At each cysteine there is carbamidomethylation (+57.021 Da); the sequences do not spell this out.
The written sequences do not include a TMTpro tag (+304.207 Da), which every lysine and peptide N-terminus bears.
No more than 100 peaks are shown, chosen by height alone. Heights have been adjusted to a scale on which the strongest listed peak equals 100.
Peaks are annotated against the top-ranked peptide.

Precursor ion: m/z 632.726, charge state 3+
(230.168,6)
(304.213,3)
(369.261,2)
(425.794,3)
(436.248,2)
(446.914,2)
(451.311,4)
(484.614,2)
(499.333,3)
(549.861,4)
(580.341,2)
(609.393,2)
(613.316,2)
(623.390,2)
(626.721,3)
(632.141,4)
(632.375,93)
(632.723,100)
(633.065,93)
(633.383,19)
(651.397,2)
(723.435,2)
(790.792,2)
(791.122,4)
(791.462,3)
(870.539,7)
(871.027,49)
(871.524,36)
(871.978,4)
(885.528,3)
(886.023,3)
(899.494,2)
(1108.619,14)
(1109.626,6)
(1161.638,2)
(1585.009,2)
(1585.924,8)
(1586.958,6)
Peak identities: y1 at 451.311, y3 at 651.397, y7^2+ at 580.341, b1^2+ at 369.261, b3^2+ at 499.333, b4^2+ at 549.861, b5^2+ at 623.390, b7^2+ at 723.435, y3-H2O at 633.383, precursor-H2O^3+ at 626.721
Peptide call: KIFTFAEK (prob. 0.99)
Monoisotopic mass: 1895.1702 Da; Intensity explained: 9%; Cleavages seen: 5 of 7; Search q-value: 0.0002; Precursor neutral mass: 1895.156 Da; Order not shown by the fragments: I2-F3, A6-E7

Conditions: The study covers Homo sapiens and Bos taurus. Sample details: strain: Expi293; material: cell line tryptic peptides; treatment: Tris quench. Proteins were subjected to digestion with trypsin. Fragmentation: HCD; instrument: Orbitrap Ascend.